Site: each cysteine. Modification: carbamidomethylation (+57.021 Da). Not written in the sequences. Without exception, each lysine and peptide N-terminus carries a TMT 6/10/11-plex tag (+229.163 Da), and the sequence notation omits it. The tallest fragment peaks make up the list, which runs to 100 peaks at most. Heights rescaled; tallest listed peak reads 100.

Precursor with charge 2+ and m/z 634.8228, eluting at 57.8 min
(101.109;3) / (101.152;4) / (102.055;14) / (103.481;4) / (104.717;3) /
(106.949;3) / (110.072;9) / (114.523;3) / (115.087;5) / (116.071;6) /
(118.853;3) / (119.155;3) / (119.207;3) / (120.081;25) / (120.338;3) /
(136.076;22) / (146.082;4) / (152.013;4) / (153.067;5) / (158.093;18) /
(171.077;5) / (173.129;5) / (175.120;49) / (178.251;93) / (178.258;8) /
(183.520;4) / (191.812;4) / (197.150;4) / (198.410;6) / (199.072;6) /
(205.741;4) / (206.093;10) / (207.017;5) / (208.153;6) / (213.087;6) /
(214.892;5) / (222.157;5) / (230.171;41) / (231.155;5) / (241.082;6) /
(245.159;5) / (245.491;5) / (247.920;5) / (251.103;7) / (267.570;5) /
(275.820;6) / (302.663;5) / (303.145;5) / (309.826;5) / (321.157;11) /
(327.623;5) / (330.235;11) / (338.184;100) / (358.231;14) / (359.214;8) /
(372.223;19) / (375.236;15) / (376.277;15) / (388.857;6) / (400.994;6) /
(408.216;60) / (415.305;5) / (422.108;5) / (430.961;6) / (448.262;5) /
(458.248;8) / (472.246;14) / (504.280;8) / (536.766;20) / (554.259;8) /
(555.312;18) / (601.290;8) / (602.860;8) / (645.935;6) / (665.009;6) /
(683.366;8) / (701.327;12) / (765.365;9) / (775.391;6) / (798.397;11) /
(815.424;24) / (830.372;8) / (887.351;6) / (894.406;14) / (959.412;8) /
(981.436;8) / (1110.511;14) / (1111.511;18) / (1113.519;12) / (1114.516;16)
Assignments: 175.120 y1 | 375.236 y3 | 504.280 y4 | 358.231 b1 | 765.365 b4 | 894.406 b5 | 981.436 b6 | 158.093 y1-NH3 | 330.235 a1 | 102.055 imm(E) | 136.076 imm(Y) | 230.171 whole tag
Candidate: QYDEESLR
Probability correct: 95%
Modified residues: only the fixed ones
Molecular formula: C51[13C]4H86N13[15N]O20
Theoretical neutral mass: 1267.6247 Da
Error: +5.0 ppm
Bond coverage: 5 of 7
From protein: Transcriptional regulator, MerR family (Dhaf_2824, B8FXC9)
Protein's organism: Desulfitobacterium hafniense
Observed mass: 1267.631 Da

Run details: Species sampled: Desulfitobacterium hafniense DCB-2. Recorded for this sample: strain: DCB-2; material: cells; extract: OFF-Gel peptide fraction; fraction: 01. The proteins were cleaved with trypsin. Data were collected with HCD fragmentation on Orbitrap Fusion Lumos.